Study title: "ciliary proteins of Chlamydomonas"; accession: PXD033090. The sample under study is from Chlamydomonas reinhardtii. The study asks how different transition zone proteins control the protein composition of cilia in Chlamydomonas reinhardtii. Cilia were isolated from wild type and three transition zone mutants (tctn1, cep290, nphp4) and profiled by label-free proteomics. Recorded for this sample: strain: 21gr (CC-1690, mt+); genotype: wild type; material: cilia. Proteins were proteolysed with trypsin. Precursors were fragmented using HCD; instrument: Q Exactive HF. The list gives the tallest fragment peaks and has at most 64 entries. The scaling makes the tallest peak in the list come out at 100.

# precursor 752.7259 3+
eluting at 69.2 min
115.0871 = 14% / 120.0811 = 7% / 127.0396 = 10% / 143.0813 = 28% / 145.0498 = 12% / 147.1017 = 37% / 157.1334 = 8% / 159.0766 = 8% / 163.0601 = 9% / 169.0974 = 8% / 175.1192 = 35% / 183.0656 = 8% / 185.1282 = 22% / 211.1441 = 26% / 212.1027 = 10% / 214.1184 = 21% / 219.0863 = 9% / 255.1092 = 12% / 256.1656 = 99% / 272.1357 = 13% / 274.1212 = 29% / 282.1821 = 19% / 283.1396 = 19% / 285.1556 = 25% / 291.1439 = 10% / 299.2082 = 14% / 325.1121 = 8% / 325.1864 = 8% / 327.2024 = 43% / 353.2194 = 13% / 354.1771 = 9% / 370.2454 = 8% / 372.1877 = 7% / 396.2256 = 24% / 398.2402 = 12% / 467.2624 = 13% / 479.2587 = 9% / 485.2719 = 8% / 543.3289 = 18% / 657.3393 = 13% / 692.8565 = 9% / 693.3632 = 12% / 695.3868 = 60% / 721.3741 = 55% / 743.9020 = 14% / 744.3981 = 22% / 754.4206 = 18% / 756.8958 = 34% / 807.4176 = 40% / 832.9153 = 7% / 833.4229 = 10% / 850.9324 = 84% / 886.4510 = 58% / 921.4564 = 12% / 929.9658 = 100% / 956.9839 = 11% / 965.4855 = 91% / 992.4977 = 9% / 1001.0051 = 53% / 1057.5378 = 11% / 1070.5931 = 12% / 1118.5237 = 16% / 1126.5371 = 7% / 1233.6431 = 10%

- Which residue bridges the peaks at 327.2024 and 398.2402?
  The gap is 71.0378, which matches alanine (A), residue mass 71.0371.

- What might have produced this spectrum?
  {"AALAASASTAGAGLGEEERPVTAR": "99%"}

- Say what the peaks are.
  929.9658 [y19²⁺], 256.1656 [b3], 965.4855 [y20²⁺], 850.9324 [y17²⁺], 886.4510 [y18²⁺], 721.3741 [y14²⁺], 1001.0051 [y21²⁺], 327.2024 [b4], 807.4176 [y16²⁺], 175.1192 [y1], 756.8958 [y15²⁺], 143.0813 [b2], 185.1282 [int(AL)], 543.3289 [y5], 299.2082 [a4], 115.0871 [a2], 467.2624 [b6-H2O], 657.3393 [y12²⁺], 693.3632 [y13²⁺ isotope], 398.2402 [b5], 921.4564 [y19-NH3²⁺], 1057.5378 [y22²⁺], 992.4977 [y21-NH3²⁺], 692.8565 [y13²⁺], 479.2587 [y8²⁺], 159.0766 [int(AS)], 485.2719 [b6], 370.2454 [a5], 157.1334 [int(AL-CO)]

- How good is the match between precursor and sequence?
  From the calculated m/z, 752.7241, an error of +2.3 ppm follows.

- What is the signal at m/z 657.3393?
  The ion y12²⁺ accounts for m/z 657.3393: the last 12 residues (GLGEEERPVTAR), charge 2+.

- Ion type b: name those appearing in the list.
  b2, b3, b4, b5 and b6.